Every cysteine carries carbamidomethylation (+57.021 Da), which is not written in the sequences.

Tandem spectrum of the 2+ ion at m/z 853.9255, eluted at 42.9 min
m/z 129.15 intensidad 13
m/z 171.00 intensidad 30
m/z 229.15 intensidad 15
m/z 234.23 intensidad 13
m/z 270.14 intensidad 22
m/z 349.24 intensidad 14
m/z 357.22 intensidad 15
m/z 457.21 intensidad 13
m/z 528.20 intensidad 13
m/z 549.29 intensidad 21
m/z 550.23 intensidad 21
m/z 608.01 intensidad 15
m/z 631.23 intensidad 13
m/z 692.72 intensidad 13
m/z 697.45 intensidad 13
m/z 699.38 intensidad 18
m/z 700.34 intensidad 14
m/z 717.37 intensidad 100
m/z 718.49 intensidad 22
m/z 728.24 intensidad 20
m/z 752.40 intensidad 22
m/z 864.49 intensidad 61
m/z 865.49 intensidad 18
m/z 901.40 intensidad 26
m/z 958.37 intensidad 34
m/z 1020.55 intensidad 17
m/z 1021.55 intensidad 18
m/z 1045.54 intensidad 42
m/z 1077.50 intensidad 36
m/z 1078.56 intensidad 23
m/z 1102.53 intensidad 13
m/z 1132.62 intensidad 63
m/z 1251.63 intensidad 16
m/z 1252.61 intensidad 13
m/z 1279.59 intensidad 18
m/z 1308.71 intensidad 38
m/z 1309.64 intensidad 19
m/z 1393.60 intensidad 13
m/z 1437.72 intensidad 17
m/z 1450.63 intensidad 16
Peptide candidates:
- AVVEGCAGVFPASIDSK (probable, 85%)
- AVVEGCGGIFPASIDSK (outside chance, 10%)
The evidence is split between these peptides.
Elemental formula: C74H119N19O25S | Monoisotopic mass: 1705.8345 Da | Explained intensity: 48% | Bond coverage: 10 of 16 | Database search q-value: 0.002 | Order not fixed by the main ion series: A1-V2, C6-A7, G8-V9, P11-A12, S13-I14, S16-K17
Interpreted peaks, assuming the first: {"129.15": "y1-H2O", "171.00": "b2", "234.23": "y2", "270.14": "b3", "349.24": "y3", "549.29": "y5", "699.38": "y7-H2O", "717.37": "y7", "718.49": "y7 M+1", "864.49": "y8", "865.49": "y8 M+1", "1020.55": "y10", "1251.63": "y12", "1252.61": "y12 M+1", "1308.71": "y13", "1309.64": "y13 M+1", "1437.72": "y14"}

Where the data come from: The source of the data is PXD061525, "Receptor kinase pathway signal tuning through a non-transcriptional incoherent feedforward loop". This sample is of Arabidopsis thaliana origin. Conditions of this sample: treatment: CLE45 peptide; material: roots; dose: 20 nM; time: 3 h treatment; extract: anti-GFP immunoprecipitate, gel lane 15-250 kDa. Proteins were subjected to digestion with trypsin. Spectrometer: Orbitrap Fusion. Fragment m/z values are accurate only to about 0.5.